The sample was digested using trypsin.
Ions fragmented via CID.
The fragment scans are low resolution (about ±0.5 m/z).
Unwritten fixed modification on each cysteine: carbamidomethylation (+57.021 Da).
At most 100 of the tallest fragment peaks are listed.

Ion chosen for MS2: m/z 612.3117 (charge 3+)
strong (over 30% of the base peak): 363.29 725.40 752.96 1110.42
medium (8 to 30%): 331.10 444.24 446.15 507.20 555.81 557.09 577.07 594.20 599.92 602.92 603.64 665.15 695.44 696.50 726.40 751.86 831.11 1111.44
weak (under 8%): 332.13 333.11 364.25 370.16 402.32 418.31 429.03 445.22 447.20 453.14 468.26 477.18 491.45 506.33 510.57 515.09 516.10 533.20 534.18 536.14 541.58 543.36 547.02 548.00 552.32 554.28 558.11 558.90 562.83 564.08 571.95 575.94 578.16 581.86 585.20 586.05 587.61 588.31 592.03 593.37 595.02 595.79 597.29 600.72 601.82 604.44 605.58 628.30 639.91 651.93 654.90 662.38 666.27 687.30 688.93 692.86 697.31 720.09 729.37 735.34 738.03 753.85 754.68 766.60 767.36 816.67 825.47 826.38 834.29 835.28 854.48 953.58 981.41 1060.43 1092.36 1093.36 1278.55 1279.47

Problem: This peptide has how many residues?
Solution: Its length is 17 residues.

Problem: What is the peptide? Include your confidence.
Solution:
1) ANFLSADDFEPALIPSK (99%)

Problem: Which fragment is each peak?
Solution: 331.10 is y3; 444.24 is y4; 628.30 is y6; 725.40 is y7; 363.29 is y7(2+); 854.48 is y8; 695.44 is y13(2+); 751.86 is y14(2+); 446.15 is b4; 533.20 is b5; 834.29 is b8; 981.41 is b9; 1110.42 is b10; 555.81 is b10(2+); 1278.55 is b12; 696.50 is b13(2+); 752.96 is b14(2+); 445.22 is y4 isotope; 447.20 is b4 isotope; 534.18 is b5 isotope; 726.40 is y7 isotope; 1111.44 is b10 isotope; 1279.47 is b12 isotope

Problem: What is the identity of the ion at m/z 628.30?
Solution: For m/z 628.30, the assignment is y6: the last 6 residues (ALIPSK), charge 1+.

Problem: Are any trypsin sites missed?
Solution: No.